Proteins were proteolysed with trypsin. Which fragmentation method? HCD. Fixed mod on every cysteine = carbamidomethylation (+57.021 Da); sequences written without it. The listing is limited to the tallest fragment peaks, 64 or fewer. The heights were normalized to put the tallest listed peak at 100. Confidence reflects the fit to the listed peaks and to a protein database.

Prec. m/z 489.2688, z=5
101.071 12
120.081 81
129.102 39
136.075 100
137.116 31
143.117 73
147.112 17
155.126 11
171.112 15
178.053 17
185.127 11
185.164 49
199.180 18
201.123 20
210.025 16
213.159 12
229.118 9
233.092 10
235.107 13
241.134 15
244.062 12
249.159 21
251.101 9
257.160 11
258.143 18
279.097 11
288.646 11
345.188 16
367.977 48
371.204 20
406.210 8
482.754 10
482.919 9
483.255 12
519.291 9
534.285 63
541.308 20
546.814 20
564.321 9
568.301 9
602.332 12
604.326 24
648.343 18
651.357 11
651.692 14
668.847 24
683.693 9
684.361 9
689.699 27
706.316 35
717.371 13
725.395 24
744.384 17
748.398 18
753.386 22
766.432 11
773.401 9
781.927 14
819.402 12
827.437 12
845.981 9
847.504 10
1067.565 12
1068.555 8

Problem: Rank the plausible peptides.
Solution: VLYDFNKILEN(+0.98)GRIHGSPLQK
Confidence: 0.99

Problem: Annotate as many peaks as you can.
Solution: {"147.112": "y1", "546.814": "y10++", "604.326": "y11++", "668.847": "y12++", "725.395": "y13++", "781.927": "y14++", "845.981": "y15++", "564.321": "y15+++", "602.332": "y16+++", "651.357": "y17+++", "689.699": "y18+++", "213.159": "b2", "129.102": "y1-H2O", "257.160": "y2-H2O", "258.143": "y2-NH3", "748.398": "y7-H2O", "773.401": "b13-H2O++", "185.164": "a2", "101.071": "imm. Q", "120.081": "imm. F", "136.075": "imm. Y", "651.692": "y17+++ isotope"}

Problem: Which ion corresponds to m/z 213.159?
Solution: The peak at m/z 213.159 is the ion b2, which here means the first 2 residues (VL), charge 1+.

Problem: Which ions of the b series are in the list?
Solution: b2.

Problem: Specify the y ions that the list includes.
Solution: y1, y10, y11, y12, y13, y14, y15, y16, y17 and y18.

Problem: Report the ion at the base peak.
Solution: The ion observed at m/z 136.075 is imm. Y. It represents the immonium ion of tyrosine.